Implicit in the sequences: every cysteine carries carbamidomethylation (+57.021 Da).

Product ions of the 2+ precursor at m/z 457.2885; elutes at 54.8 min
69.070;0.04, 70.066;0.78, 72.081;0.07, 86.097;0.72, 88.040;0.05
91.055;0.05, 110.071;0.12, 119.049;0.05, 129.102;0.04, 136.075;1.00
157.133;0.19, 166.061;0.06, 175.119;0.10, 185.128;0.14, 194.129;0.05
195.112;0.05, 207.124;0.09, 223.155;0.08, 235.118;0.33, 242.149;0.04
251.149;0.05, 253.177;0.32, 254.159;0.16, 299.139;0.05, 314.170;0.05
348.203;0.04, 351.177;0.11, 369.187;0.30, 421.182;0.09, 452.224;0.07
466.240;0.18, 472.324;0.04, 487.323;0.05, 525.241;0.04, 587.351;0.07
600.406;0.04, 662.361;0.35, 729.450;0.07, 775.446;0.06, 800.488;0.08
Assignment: IAEILQVK
Assignment confidence: 0.99
Not ruled out: none close
Elemental formula: C42H76N10O12; Theoretical neutral mass: 912.5644 Da; Precursor error: -2.2 ppm; Cleavages seen: 4 of 7; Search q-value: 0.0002; Measured neutral mass: 912.562 Da
Marked peaks: y4 (487.323); y5 (600.406); y6 (729.450); y7 (800.488); b2 (185.128); b3 (314.170); y1-18 (129.102); a2 (157.133); immonium V (72.081); immonium L/I (86.097)
Probably mixed in: RPDPYDAPHIPLNYR [z=4] - y1 (175.119); b2 (254.159); b3 (369.187); y3 (452.224); b4 (466.240); y5 (662.361); y6 (775.446)

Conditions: The sample was obtained from Segatella baroniae B14. The sample: strain: B14; material: cells; medium: M2-B. Digestion protease: trypsin. Spectra were recorded on Q Exactive HF using HCD fragmentation.